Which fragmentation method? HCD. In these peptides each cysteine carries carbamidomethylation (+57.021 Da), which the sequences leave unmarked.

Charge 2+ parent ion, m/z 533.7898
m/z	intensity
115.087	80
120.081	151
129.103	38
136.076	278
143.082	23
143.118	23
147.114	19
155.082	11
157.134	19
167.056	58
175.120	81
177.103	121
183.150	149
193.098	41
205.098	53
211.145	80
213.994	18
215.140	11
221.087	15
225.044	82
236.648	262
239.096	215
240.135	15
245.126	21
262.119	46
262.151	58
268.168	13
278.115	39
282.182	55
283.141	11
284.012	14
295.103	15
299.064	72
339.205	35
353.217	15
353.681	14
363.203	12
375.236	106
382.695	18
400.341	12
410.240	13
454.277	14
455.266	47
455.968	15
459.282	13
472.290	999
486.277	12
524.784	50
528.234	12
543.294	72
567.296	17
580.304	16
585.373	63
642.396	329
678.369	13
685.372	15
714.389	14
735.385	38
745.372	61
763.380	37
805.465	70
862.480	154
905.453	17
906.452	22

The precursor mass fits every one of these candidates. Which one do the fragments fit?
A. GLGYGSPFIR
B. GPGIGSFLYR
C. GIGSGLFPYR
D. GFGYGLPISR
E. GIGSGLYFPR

D = GFGYGLPISR. Tally of matched b and y ions: 1 for A, 3 for B, 1 for C, 10 for D and 1 for E.

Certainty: 0.99
Peaks accounted for: {"175.120": "y1", "262.151": "y2", "375.236": "y3", "472.290": "y4", "585.373": "y5", "642.396": "y6", "805.465": "y7", "862.480": "y8", "205.098": "b2", "262.119": "b3", "245.126": "y2-17", "454.277": "y4-18", "455.266": "y4-17", "177.103": "a2", "524.784": "parent-18(2+)", "183.150": "internal LP-28", "211.145": "internal LP", "268.168": "internal GLP", "278.115": "internal GYG", "120.081": "immonium F", "136.076": "immonium Y"}